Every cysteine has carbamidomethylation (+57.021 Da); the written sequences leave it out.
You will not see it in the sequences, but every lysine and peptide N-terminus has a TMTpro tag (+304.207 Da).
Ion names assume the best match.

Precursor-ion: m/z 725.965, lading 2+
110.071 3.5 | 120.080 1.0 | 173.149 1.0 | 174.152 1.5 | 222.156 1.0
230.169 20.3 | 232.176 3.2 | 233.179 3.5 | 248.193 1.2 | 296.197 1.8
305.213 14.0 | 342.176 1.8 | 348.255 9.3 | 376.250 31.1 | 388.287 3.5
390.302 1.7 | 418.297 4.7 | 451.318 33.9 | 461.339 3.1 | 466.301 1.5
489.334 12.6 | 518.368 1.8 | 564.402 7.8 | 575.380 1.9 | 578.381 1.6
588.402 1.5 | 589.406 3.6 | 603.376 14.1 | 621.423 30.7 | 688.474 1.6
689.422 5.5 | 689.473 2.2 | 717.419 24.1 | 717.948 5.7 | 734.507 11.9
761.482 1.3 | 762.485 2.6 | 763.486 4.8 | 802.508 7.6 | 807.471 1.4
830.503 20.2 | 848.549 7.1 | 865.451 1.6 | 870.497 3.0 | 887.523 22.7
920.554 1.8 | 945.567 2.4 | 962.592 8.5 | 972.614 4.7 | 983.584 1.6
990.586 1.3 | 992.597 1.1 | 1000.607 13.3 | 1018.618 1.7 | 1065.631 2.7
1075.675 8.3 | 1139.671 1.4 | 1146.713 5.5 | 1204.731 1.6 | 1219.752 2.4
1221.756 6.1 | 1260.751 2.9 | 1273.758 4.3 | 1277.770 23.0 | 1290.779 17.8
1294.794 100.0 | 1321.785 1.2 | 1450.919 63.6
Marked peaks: y1 451.318; y2 564.402; y3 621.423; y4 734.507; y5 848.549; y6 962.592; y7 1075.675; b1 376.250; b2 489.334; b3 603.376; b4 717.419; b5 830.503; b6 887.523; b7 1000.607; y6-NH3 945.567; b6-NH3 870.497; b7-NH3 983.584; a1 348.255; a2 461.339; a3 575.380; a4 689.422; a5 802.508; a7 972.614; p 1450.919; internal-LNN 342.176; intact tag 305.213
Putative peptide: ALNNLGIK
Reliability: 0.99
Molecular formula: C53[13C]14H117N13[15N]4O17 | Theoretical neutral mass: 1449.9164 Da | Explained intensity: 59%

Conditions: The sample was digested using trypsin. Measurements were performed with Orbitrap Exploris 480 as the instrument. The peak lists were processed by MaxQuant, which moves fragments of known charge to their 1+ m/z.